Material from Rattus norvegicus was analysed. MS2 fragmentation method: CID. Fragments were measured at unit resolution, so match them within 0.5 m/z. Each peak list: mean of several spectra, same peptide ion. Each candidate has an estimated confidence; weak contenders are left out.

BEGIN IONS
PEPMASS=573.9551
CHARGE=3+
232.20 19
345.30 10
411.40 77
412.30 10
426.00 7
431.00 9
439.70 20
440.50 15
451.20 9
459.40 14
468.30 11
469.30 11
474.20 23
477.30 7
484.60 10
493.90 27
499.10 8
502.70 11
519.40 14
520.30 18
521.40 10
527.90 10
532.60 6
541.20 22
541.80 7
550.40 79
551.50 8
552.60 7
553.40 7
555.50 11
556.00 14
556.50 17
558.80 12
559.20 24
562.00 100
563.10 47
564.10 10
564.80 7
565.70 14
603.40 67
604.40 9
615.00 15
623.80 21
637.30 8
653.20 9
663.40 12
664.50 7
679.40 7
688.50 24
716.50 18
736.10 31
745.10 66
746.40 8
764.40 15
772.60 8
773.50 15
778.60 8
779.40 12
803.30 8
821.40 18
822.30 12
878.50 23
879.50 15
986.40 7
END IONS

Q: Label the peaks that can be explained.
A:
232.20  y_2
345.30  y_3
474.20  y_4
603.40  y_5
716.50  y_6
803.30  y_7
459.40  b_8²⁺
502.70  b_9²⁺
559.20  b_10²⁺
623.80  b_11²⁺
688.50  b_12²⁺
745.10  b_13²⁺
493.90  b_9-H2O²⁺
550.40  b_10-H2O²⁺
615.00  b_11-H2O²⁺
679.40  b_12-H2O²⁺
736.10  b_13-H2O²⁺
773.50  b_14²⁺ or y_14-H2O²⁺
604.40  y_5 13C

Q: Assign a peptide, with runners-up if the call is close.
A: RDVQTTDTSIEELGR - very strong